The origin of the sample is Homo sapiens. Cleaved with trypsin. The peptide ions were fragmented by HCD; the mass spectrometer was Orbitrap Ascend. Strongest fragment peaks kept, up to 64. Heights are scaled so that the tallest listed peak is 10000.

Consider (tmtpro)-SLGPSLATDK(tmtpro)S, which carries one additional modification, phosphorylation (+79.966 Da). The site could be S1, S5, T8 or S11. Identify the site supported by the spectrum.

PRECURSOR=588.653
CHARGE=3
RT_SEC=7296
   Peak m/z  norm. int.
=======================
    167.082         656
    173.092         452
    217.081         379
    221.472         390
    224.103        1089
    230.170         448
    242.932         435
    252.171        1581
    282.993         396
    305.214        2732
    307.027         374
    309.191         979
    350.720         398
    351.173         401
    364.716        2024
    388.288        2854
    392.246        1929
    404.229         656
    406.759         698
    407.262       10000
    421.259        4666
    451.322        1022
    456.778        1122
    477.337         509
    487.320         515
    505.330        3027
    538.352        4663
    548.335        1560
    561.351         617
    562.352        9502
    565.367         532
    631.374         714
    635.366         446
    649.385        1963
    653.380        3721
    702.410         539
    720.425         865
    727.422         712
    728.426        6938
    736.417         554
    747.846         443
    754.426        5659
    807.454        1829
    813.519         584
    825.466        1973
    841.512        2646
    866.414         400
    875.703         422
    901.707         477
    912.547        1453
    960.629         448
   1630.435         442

The modification lies on S5, hence (tmtpro)-SLGPS(ph)LATDK(tmtpro)S. Placement on S5 fits y4 at 754.426 and y5 at 825.466; placement on T8 does not. What is seen for b1 at 392.246, b2 at 505.330 and b3 at 562.352 fits S5 and does not fit S1. Looking at y2 at 538.352, y3 at 653.380 and y4 at 754.426, the match is with S5, not with S11.

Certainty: 99%
Labelled peaks: int AT = 173.092; int TD = 217.081; tag ion = 305.214; b1 = 392.246; y5-H2O^2 = 404.229; a2 = 477.337; b2-H2O = 487.320; b2 = 505.330; y2 = 538.352; int DK(tmtpro) = 548.335; b3 = 562.352; int TDK(tmtpro)-H2O = 631.374; y3-H2O = 635.366; int TDK(tmtpro) = 649.385; y3 = 653.380; int ATDK(tmtpro) = 720.425; b5-H3PO4 = 728.426; y4-H2O = 736.417; y4 = 754.426; y5-H2O = 807.454; y5 = 825.466; b6-H3PO4 = 841.512; b7-H3PO4 = 912.547